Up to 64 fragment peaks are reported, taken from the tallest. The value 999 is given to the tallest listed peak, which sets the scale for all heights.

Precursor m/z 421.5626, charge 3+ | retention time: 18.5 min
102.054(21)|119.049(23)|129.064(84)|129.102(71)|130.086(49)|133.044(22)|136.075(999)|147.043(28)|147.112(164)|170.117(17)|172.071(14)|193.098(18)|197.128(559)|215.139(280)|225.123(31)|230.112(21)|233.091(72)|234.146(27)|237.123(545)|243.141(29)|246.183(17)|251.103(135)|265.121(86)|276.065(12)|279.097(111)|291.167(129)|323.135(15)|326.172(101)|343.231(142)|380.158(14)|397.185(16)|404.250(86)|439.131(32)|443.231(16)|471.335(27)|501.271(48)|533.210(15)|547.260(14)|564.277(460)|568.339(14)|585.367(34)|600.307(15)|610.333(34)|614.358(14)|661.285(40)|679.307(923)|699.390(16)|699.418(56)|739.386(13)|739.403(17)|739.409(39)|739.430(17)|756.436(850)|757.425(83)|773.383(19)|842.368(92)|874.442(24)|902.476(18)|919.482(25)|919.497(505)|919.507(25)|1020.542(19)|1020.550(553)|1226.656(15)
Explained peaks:
  147.112 y1
  246.183 y2
  343.231 y3
  471.335 y4
  585.367 y5
  699.418 y6
  756.436 y7
  919.497 y8
  1020.550 y9
  564.277 b5
  129.102 y1-H2O
  130.086 y1-NH3
  568.339 y5-NH3
  739.409 y7-NH3
  902.476 y8-NH3
  225.123 b2-H2O
  326.172 b3-H2O
  661.285 b6-NH3
  102.054 a1
  215.139 a2
  172.071 int. GN
  197.128 int. PV
  237.123 int. TY-CO
  265.121 int. TY
  136.075 imm(Y)
Peptide call: EITYGNNKPVK (confident, 99%)
Monoisotopic mass: 1261.6667 Da | Order not fixed by the main ion series: E1-I2
Looks chimeric with: YDC(cam)LGSK [z=2] - y2 234.146, b2 279.097, y3 291.167, y4 404.250, b3 439.131, y6 679.307

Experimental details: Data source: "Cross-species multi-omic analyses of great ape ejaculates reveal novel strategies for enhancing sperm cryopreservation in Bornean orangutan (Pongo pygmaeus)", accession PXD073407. Species in the dataset: Pan troglodytes and Pongo pygmaeus. Sample conditions: material: sperm cells. Protease: trypsin. Which instrument? Orbitrap Fusion.